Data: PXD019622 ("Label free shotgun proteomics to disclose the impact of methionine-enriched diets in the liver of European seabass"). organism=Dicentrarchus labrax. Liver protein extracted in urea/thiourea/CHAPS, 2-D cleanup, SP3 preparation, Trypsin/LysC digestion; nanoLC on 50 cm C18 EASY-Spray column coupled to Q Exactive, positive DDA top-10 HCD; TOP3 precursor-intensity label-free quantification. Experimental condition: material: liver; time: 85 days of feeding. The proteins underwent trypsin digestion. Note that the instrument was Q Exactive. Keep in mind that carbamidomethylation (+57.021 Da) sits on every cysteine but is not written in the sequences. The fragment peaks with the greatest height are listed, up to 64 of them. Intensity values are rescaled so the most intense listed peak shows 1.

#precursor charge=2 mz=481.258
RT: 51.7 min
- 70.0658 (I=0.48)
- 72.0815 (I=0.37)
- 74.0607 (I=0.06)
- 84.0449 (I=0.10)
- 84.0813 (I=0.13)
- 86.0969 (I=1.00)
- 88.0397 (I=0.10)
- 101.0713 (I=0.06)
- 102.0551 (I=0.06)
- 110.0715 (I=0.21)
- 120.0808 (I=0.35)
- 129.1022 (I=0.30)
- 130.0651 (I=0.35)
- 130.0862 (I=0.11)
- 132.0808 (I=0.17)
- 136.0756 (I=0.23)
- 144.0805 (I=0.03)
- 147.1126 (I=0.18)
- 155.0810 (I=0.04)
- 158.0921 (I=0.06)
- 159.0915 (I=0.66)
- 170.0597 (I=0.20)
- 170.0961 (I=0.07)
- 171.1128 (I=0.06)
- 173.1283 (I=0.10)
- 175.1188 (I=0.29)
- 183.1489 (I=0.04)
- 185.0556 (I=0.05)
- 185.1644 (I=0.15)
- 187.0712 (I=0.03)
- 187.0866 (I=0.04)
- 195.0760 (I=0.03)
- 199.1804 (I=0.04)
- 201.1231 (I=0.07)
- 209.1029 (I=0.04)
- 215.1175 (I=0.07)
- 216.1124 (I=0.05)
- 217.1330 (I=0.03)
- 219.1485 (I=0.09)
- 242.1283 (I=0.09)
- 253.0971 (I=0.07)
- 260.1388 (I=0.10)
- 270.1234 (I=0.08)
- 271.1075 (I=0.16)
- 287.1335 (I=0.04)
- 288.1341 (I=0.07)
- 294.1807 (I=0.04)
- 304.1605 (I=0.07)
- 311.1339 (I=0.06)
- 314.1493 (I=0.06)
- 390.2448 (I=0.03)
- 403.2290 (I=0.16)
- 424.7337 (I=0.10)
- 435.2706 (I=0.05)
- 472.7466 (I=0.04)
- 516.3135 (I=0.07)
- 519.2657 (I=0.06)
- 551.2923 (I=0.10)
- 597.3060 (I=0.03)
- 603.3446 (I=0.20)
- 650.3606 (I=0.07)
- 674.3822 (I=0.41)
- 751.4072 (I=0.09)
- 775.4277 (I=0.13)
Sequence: WTASIVER (secure)
Elemental formula: C43H68N12O13 | Explained intensity: 46% | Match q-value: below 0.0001 | Source protein: Dynein light chain Tctex-type 1 (LOC127378719, A0A8C4DER4) | Taxon: Dicentrarchus labrax | Observed mass: 960.501 Da | Order not fixed by the main ion series: none
Peaks accounted for: immonium V (72.0815); immonium T (74.0607); immonium E-H2O (84.0449); immonium L/I (86.0969); immonium E (102.0551); y1-NH3 (158.0921); immonium W (159.0915); SI-CO internal (173.1283); y1 (175.1188); SI internal (201.1231); a2 (260.1388); b2-H2O (270.1234); y2-NH3 (287.1335); b2 (288.1341); y2 (304.1605); y3 (403.2290); parent-NH3 2+ (472.7466); y4 (516.3135); y5 (603.3446); y6 (674.3822); y7 (775.4277)